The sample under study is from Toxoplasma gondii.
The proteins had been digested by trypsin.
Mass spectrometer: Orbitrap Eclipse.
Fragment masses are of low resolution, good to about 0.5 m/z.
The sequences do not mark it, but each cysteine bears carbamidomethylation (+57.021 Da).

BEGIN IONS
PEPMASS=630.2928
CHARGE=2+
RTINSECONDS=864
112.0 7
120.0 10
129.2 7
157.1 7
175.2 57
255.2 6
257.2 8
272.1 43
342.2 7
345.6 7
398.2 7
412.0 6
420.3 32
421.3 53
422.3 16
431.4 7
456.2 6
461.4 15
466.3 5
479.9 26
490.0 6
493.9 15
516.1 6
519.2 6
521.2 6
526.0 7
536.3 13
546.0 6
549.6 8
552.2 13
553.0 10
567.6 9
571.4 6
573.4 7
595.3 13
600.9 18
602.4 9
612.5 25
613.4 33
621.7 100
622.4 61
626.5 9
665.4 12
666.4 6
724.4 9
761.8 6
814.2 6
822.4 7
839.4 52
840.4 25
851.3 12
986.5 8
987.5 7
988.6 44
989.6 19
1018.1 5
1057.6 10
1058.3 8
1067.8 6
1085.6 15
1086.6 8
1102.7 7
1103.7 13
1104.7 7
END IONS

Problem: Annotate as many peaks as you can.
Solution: 175.2 = y1; 421.3 = y3; 536.3 = y4; 665.4 = y5; 851.3 = y7; 988.6 = y8; 1103.7 = y9; 552.2 = y9^2; 272.1 = b2; 466.3 = b4; 595.3 = b5; 724.4 = b6; 839.4 = b7; 420.3 = b7^2; 986.5 = b8; 493.9 = b8^2; 1085.6 = b9; 157.1 = y1-18; 257.2 = y2-17; 519.2 = y4-17; 255.2 = b2-17; 822.4 = b7-17; 129.2 = a1; 1057.6 = a9; 621.7 = precursor-18^2; 120.0 = imm F; 422.3 = y3 M+1; 666.4 = y5 M+1; 840.4 = b7 M+1; 989.6 = y8 M+1; 1104.7 = y9 M+1

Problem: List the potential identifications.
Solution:
1) RDHGEEDFVR | 99%